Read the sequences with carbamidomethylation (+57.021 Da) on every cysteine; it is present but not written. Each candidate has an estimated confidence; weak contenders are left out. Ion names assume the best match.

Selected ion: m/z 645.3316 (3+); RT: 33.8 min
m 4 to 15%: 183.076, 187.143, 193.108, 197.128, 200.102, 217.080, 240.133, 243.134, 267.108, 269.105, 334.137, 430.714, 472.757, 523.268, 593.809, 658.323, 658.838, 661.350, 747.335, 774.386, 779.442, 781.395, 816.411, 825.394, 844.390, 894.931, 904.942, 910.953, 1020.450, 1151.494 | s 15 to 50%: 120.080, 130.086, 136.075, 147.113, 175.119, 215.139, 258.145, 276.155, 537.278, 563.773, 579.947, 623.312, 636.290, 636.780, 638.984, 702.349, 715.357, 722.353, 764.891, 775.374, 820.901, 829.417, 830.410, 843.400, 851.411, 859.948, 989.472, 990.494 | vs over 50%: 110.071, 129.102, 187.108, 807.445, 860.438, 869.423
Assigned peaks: 147.113 y1 | 276.155 y2 | 781.395 y14^2 | 860.438 y16^2 | 910.953 y17^2 | 215.139 b2 | 537.278 b10^2 | 129.102 y1-H2O | 130.086 y1-NH3 | 258.145 y2-H2O | 197.128 b2-H2O | 187.143 a2
Proposed sequence: LTASESSLQRAQGELSEK (confidence 90%); else DVSVRLHHELENVEEK with an M+1 precursor (confidence 5%)
Another sequence also explains some of the peaks.
Calculated monoisotopic mass: 1932.9752 Da; Precursor error: -1.2 ppm; Explained intensity: 27%; Source protein: Early endosome antigen 1 (Eea1, Q8BL66); Position in protein: 353-370; Neutral mass: 1932.973 Da

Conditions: The study covers Homo sapiens and Mus musculus. Conditions of this sample: strain: C57BL/6; material: cerebellum; genotype: wild type; extract: whole tissue lysate (8 M urea); method: Orbitrap Exploris 480. Enzyme used for proteolysis: trypsin. Fragmentation mode: HCD.